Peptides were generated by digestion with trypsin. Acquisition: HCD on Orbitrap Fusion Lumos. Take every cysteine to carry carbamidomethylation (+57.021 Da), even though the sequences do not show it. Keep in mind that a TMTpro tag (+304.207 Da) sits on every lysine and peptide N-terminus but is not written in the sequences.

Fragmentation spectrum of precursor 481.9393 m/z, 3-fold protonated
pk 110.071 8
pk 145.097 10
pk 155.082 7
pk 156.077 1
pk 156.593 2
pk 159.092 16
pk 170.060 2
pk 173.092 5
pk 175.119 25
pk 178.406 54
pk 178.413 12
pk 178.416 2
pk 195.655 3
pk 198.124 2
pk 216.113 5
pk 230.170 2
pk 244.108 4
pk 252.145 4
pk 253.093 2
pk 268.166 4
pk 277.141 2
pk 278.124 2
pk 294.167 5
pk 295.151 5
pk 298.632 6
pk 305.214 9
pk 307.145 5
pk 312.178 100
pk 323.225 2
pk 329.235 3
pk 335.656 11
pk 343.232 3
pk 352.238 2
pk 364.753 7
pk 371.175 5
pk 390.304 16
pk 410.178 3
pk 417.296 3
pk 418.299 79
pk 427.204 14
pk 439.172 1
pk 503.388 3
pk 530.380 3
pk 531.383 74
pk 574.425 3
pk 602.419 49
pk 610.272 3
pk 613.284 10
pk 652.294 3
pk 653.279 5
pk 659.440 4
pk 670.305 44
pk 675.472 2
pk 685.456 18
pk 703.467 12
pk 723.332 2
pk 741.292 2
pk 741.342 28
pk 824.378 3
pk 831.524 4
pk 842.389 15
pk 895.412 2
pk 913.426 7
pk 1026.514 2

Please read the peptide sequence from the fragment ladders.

Taking the precursor at m/z 481.9393 with its charge of 3+, we get a neutral mass of 1442.796 Da.

Series: y; read from: C-terminus; start: water plus a proton (19.018):
y1 175.119: +156.101 = R
y2 312.178: +137.059 = H
y3 427.204: +115.026 = D
y4 613.284: +186.080 = W
y5 670.305: +57.021 = G
y6 741.342: +71.037 = A
y7 842.389: +101.047 = T
y8 913.426: +71.037 = A
y9 1026.514: +113.088 = L/I
Going from the last y ion to the whole peptide (MH+): 417.29 = L/I with the terminal +304.21

The b series is read from the N-terminus and starts from a proton (1.007):
b1 418.299: +417.292 = L/I with the terminal +304.21
b2 531.383: +113.084 = L/I
b3 602.419: +71.036 = A
b4 703.467: +101.048 = T
b 831.524: +128.057 = possibly Q, or A + G (order not shown)

Result: ILATAGWDHR, 1442.795 Da (calculated). Note that the steps do not separate L from I.

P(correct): 0.99
Labelled peaks:
* 312.18 = y2
* 418.30 = b1
* 531.38 = b2
* 602.42 = b3
* 670.31 = y5
* 741.34 = y6
* 175.12 = y1
* 685.46 = b4-H2O
* 159.09 = immonium W
* 390.30 = a1
* 842.39 = y7
* 427.20 = y3
* 703.47 = b4
* 335.66 = y5²⁺
* 613.28 = y4
* 145.10 = int(AT-CO)
* 305.21 = whole tag
* 110.07 = immonium H
* 913.43 = y8
* 155.08 = int(AT-H2O)
* 298.63 = y4-NH3²⁺
* 173.09 = int(AT)
* 295.15 = y2-NH3
* 653.28 = y5-NH3
* 216.11 = int(GW-CO)
* 294.17 = y2-H2O
* 307.15 = y4²⁺
* 371.18 = y6²⁺
* 831.52 = b6
* 244.11 = int(GW)
* 574.43 = a3
* 652.29 = y5-H2O
* 824.38 = y7-H2O
* 503.39 = a2
* 410.18 = y3-NH3
* 253.09 = int(DH)
* 156.59 = y2²⁺
* 895.41 = y8-H2O
* 723.33 = y6-H2O
* 675.47 = a4
* 1026.51 = y9
* 439.17 = int(WDH)